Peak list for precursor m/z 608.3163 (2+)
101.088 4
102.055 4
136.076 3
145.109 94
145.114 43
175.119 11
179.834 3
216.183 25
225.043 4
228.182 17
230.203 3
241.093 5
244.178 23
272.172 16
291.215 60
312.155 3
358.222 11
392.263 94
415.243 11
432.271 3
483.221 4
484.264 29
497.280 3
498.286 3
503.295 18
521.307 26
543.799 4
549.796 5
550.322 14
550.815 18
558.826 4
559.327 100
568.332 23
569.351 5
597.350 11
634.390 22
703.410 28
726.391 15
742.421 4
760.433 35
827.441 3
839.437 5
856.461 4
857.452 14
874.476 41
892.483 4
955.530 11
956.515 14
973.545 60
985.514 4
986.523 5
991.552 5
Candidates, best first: {"(itraq4)-VNGS(ph)LETK(itraq4)": "99%"}
Mass error: +2.4 ppm
Bonds covered: 7 of 7
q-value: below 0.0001
Stretches of unproven order: none
Peak assignments:
ion	m/z
imm. E	102.055
whole tag	145.109
a1	216.183
b1	244.178
y1	291.215
b2	358.222
y2	392.263
b3	415.243
b4-H3PO4	484.264
y3-H2O	503.295
y3	521.307
precursor-H3PO4^2	559.327
b5-H3PO4	597.350
y4	634.390
y5-H3PO4	703.410
b6-H3PO4	726.391
y6-H3PO4	760.433
b7-H3PO4	827.441
y7-H3PO4	874.476

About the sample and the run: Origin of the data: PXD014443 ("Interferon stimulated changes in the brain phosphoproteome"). The sample analysed here came from Mus musculus. Experimental condition: material: primary astrocytes; extract: singly phosphorylated peptides; fraction: 2. enzyme=trypsin. Recorded on Q Exactive.